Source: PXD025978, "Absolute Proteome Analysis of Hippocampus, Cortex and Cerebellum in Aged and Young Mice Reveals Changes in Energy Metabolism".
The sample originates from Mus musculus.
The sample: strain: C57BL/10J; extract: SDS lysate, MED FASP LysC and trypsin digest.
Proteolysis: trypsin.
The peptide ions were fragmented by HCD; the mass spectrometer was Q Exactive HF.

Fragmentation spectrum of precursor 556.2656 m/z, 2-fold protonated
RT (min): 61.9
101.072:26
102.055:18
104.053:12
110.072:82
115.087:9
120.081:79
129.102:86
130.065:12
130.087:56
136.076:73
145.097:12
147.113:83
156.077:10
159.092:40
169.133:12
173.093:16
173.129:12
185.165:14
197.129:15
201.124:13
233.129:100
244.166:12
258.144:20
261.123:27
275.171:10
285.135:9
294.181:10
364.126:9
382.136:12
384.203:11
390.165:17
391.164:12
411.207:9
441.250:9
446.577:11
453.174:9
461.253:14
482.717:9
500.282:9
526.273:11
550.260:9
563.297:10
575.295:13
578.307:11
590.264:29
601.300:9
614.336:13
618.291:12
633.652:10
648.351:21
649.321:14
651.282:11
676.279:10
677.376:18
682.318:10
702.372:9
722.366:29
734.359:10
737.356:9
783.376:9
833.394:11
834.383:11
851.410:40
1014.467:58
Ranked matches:
1) PYEFNWQK | confident
Mods: none | Molecular formula: C54H70N12O14 | Calculated monoisotopic mass: 1110.5134 Da | Error: +2.9 ppm | Intensity explained: 60% | Observed mass: 1110.517 Da | Residues whose order the peaks leave open: none
Annotated peaks: 147.113 y1, 275.171 y2, 461.253 y3, 575.295 y4, 722.366 y5, 851.410 y6, 1014.467 y7, 261.123 b2, 390.165 b3, 651.282 b5, 129.102 y1-H2O, 130.087 y1-NH3, 258.144 y2-NH3, 833.394 y6-H2O, 834.383 y6-NH3, 233.129 a2, 391.164 internal EFN, 101.072 imm Q, 102.055 imm E, 120.081 imm F, 136.076 imm Y, 159.092 imm W